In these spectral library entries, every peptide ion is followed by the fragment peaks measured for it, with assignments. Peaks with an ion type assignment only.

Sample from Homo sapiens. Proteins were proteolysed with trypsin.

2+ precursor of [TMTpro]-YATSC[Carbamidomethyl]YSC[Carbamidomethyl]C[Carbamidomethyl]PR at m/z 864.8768
112.0867  226 immonium R-NH3
136.0755  474 immonium Y
158.0894  134 y1-NH3
175.1189  356 y1
255.1452  932 y2-NH3
272.1719  602 y2
305.2140  366 cleaved tag
321.0681  82 internal C[Carbamidomethyl]C[Carbamidomethyl]
415.1754  281 y3-NH3
432.2007  131 y3
440.2827  711 a1
468.2778  1000 b1
539.3147  337 b2
592.2333  87 y4
640.3605  320 b3
679.2664  113 y5
709.3848  98 b4-H2O
727.3973  188 b4
842.3258  137 y6
859.4288  122 a5
887.4208  307 b5
1002.3568  128 y7
1022.4912  77 a6
1050.4851  95 b6
1089.3925  128 y8
1190.4406  453 y9
1261.4709  612 y10
How sure: 0.99

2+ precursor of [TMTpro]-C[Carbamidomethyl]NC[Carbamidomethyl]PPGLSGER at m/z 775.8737
112.0873  141 immonium R-NH3
158.0924  159 y1-NH3
175.1190  868 y1
252.1345  161 internal PPG
275.0811  55 internal NC[Carbamidomethyl]
305.2146  177 cleaved tag
344.1567  66 y3-NH3
361.1833  98 y3
365.2188  169 internal PPGL
431.1883  93 y4-NH3
437.2505  136 a1
448.2153  162 y4
452.2509  110 internal PPGLS
465.2455  272 b1
541.2621  56 internal PGLSGE
551.2929  85 a2
561.2990  62 y5
579.2886  286 b2
618.3212  89 y6
698.3468  109 y7-NH3
711.3242  437 a3
715.3739  215 y7
739.3190  589 b3
794.4166  133 y8-H2O
795.3999  515 y8-NH3
812.4265  1000 y8
972.4575  241 y9
990.4456  138 b6
1069.4735  137 y10-NH3
1086.4999  261 y10
How sure: 0.99

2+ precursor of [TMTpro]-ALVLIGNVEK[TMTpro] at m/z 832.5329
213.1597  67 internal LV
305.2144  788 cleaved tag
326.2420  40 internal LVL
348.2568  225 a1
376.2518  1000 b1
451.3198  793 y1
461.3402  164 a2
489.3358  929 b2
560.4081  123 a3
562.3528  55 y2-H2O
580.3630  284 y2
588.4041  874 b3
673.4936  56 a4
679.4321  118 y3
701.4888  567 b4
793.4730  59 y4
850.4958  273 y5
985.6371  58 b7
1076.6641  62 y7
How sure: 0.99

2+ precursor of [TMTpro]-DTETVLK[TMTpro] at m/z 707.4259
231.0975  53 internal TE
305.2145  302 cleaved tag
314.1342  43 internal TET-H2O
332.1456  33 internal TET
420.2414  753 b1
451.3200  1000 y1
493.2935  43 a2
521.2888  152 b2
564.4041  630 y2
622.3370  132 a3
632.3195  36 b3-H2O
650.3310  447 b3
663.4724  211 y3
698.4204  53 p-H2O++
723.3851  100 a4
733.3685  261 b4-H2O
751.3792  665 b4
764.5180  218 y4
822.4531  202 a5
832.4365  271 b5-H2O
850.4470  589 b5
893.5637  60 y5
935.5388  41 a6
945.5262  32 b6-H2O
963.5319  373 b6
994.6109  186 y6
How sure: 0.99

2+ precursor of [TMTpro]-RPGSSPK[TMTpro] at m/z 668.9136
112.0873  59 immonium R-NH3
305.2144  290 cleaved tag
433.3209  75 a1
451.3201  156 y1
461.3156  1000 b1
548.3730  484 y2
598.3635  48 b3-NH3
635.4052  107 y3
659.9086  64 p-H2O++
674.4280  47 a4
685.3961  104 b4-NH3
702.4239  74 b4
761.4590  186 a5
771.4422  61 b5-H2O
772.4272  188 b5-NH3
779.4608  42 y5
789.4539  210 b5
858.5036  47 y6-H2O
876.5114  583 y6
886.5103  51 b6
How sure: 0.99